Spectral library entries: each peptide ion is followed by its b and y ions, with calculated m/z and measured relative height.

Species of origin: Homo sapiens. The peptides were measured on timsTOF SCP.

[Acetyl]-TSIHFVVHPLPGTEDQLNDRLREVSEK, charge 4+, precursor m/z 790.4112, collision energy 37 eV
481.2405 34 b4
482.2560 67 b8++
530.7823 65 b9++
587.3244 67 b10++
628.3090 48 b5
664.3615 24 b12++
727.3774 19 b6
743.9023 49 y12++
826.4457 48 b7
993.4980 100 y17++
1098.5664 12 y19++

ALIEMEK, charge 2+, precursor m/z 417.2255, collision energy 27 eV
276.1554 35 y2
407.1959 22 y3
536.2385 100 y4
649.3225 61 y5
762.4066 40 y6

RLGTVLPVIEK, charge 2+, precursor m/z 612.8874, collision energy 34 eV
276.1554 60 y2
389.2395 81 y3
527.3300 70 b5
585.3607 41 y5
640.4141 60 b6
698.4447 26 y6
836.5353 100 b8
949.6193 30 b9
1078.6619 39 b10

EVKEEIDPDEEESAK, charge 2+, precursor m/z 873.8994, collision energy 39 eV
305.1819 100 y3
486.2558 92 b4
615.2985 74 b5
692.3098 44 y6
728.3825 73 b6
807.3367 30 y7
843.4094 24 b7
904.3894 98 y8
1019.4164 64 y9
1390.5856 58 y12

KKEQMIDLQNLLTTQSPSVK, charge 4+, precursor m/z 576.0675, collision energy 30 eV
333.2133 43 y3
386.2398 38 b3
430.2660 46 y4
437.2286 58 b7++
493.7706 85 b8++
514.2984 39 b4
517.2980 100 y5
557.7999 43 b9++
614.8214 67 b10++
645.3389 52 b5
645.3566 77 y6
658.3644 69 y12++
671.3634 60 b11++
746.4043 60 y7
758.4229 40 b6
828.9531 11 b14++
847.4520 86 y8
873.4499 34 b7
960.5360 64 y9
986.5339 46 b8
1114.5925 49 b9

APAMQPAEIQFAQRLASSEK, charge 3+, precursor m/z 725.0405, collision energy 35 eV
240.1343 28 b3
363.1874 11 y3
371.1747 53 b4
395.7245 25 y7++
450.2195 41 y4
499.2333 89 b5
521.2566 11 y5
596.2861 40 b6
632.8359 22 y11++
634.3406 33 y6
689.3779 51 y12++
753.8992 39 y13++
789.4177 50 y14++
790.4418 10 y7
796.3658 38 b8
837.9441 100 y15++
901.9734 42 y16++
905.9671 44 b17++
967.4937 35 y17++
989.5374 36 y9
1003.0122 35 y18++
1037.5084 35 b10
1051.5386 47 y19++

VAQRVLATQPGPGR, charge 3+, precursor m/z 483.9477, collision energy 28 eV
329.1932 16 y3
334.2161 32 b6++
369.7347 24 b7++
386.2146 14 y4
420.2585 13 b8++
455.2725 21 b4
483.2674 100 y5
554.3409 33 b5
611.3260 20 y6
640.3651 29 y12++
667.4250 28 b6
675.8837 30 y13++
712.3737 14 y7
738.4621 21 b7
783.4108 23 y8
839.5098 27 b8
967.5684 11 b9

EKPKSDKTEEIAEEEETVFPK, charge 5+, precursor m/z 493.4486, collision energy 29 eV
244.1656 42 y2
391.2340 65 y3
490.3024 77 y4
570.3246 33 b5
586.7933 63 b10++
591.3501 30 y5
643.3353 57 b11++
678.8539 100 b12++
720.3926 81 y6
743.3752 31 b13++
807.8965 58 b14++
849.4352 48 y7
872.4178 6 b15++
914.4942 26 b8
936.9391 58 b16++
1285.6635 37 b11

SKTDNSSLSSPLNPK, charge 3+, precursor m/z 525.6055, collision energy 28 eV
244.1656 48 y2
284.6763 61 y5++
317.1819 45 b3
358.2085 41 y3
432.2089 47 b4
471.2926 24 y4
546.2518 33 b5
568.3453 51 y5
633.2839 52 b6
655.3774 32 y6
720.3159 100 b7
742.4094 35 y7
744.3887 30 y14++
833.4000 36 b8
855.4935 47 y8
920.4319 37 b9

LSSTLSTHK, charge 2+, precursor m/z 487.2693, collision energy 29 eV
385.2194 34 y3
472.2514 21 y4
585.3355 100 y5
589.3192 28 b6
686.3832 24 y6
827.4258 57 b8
860.4472 23 y8

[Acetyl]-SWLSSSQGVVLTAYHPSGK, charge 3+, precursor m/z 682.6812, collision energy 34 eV
316.1292 20 b2
388.2191 42 y4
429.2133 30 b3
487.2587 27 y9++
516.2453 43 b4
525.2780 33 y5
614.8379 31 y12++
678.8671 8 y13++
688.3413 29 y6
722.3832 100 y14++
759.3784 20 y7
765.8992 31 y15++
809.4152 37 y16++
860.4261 21 y8
865.9572 31 y17++
875.3893 34 b8
950.4654 40 b18++
973.5101 13 y9
1072.5786 27 y10
1228.6685 13 y12

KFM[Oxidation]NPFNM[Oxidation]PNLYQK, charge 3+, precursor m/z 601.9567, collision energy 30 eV
423.2061 61 b3
438.2347 100 y3
448.2102 76 b7++
455.2286 42 y7++
512.2501 88 y8++
521.7279 86 b8++
537.2490 84 b4
551.3188 55 y4
634.3018 95 b5
634.3106 69 y10++
665.3617 63 y5
691.3321 64 y11++
762.4145 58 y6
781.3702 60 b6
895.4131 40 b7

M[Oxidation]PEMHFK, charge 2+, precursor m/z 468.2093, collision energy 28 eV
294.1812 79 y2
374.1380 100 b3
431.2401 67 y3
505.1785 58 b4
562.2806 64 y4
642.2374 55 b5
691.3232 45 y5
788.3760 40 y6